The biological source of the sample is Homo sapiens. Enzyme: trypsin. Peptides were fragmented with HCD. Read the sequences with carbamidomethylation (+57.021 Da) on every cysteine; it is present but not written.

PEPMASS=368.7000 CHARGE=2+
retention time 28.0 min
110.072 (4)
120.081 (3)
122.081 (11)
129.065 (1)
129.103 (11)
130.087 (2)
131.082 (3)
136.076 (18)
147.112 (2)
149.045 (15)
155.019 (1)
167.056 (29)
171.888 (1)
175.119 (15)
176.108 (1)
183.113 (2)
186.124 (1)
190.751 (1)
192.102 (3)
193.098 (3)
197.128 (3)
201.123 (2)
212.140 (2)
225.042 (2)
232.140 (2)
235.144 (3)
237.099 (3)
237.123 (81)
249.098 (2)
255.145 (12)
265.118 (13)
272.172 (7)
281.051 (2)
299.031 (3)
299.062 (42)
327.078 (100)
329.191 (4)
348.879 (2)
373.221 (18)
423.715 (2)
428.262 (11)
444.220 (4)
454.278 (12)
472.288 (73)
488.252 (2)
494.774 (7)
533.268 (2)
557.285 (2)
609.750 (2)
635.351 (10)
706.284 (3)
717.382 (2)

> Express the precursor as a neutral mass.
735.385 Da, found by subtracting 1.00728 from the m/z and multiplying the difference by 2.

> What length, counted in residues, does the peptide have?
6 residues in total.

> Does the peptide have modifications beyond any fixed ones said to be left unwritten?
None to report.

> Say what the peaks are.
y1 +R: 175.119
y2 +P: 272.172
y3 +T: 373.221
y4 +V: 472.288
y5 +Y: 635.351
b2 +TY: 265.118
y2-17: 255.145
y4-18: 454.278
a2: 237.123
int. VT-18: 183.113
int. VT: 201.123
imm. Y: 136.076

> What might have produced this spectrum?
TYVTPR
ID confidence: probable, 90%
Alternatives: none close